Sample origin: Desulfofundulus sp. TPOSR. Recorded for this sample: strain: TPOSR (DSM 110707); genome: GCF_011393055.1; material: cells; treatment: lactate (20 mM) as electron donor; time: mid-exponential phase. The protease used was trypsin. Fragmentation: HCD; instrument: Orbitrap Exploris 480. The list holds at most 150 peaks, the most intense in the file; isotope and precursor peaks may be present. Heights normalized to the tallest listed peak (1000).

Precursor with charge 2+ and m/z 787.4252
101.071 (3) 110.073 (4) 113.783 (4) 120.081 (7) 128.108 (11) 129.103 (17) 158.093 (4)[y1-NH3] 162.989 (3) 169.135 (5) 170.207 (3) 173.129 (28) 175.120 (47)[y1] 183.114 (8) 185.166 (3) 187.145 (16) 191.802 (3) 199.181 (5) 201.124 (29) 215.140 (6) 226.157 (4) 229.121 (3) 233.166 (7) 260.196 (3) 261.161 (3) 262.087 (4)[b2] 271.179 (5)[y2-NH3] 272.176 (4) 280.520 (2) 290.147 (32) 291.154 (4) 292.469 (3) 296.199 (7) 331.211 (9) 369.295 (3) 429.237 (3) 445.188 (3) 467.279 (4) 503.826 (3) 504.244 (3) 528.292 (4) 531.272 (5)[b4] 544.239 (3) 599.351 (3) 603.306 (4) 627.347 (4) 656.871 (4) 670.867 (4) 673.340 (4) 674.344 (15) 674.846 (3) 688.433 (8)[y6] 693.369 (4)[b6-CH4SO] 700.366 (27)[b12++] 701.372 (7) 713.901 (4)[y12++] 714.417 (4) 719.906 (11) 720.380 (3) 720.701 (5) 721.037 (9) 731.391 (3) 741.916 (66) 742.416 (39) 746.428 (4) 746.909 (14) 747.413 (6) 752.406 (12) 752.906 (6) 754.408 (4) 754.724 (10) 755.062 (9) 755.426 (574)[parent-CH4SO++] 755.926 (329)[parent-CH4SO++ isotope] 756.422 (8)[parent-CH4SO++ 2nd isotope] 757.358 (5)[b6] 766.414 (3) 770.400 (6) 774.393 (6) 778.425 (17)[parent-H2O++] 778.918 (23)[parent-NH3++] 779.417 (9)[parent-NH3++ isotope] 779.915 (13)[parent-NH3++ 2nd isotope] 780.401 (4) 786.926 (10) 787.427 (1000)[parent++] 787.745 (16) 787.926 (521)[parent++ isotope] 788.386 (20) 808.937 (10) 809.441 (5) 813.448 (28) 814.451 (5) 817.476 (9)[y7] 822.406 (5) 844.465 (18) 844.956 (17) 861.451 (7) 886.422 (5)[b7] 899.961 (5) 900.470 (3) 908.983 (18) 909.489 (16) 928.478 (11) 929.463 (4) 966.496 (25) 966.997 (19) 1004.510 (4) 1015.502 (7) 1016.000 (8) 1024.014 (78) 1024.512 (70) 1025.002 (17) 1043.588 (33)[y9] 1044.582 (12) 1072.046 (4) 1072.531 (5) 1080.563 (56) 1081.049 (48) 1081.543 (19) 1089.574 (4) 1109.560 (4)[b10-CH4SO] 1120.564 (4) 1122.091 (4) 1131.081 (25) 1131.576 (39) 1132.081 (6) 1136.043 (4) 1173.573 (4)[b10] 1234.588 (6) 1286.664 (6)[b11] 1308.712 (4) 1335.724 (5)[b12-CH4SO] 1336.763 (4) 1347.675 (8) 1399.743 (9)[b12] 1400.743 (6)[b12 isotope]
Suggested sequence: M(ox)NLRPEEISSIIR [very likely, 90%]
Mods: oxidation on M1
Calculated mass: 1572.8294 Da
Precursor error: +4.1 ppm
Cleavages seen: 8 of 12
Precursor neutral mass: 1572.836 Da
Stretches of unproven order: L3-R4, P5-E6, I8-S10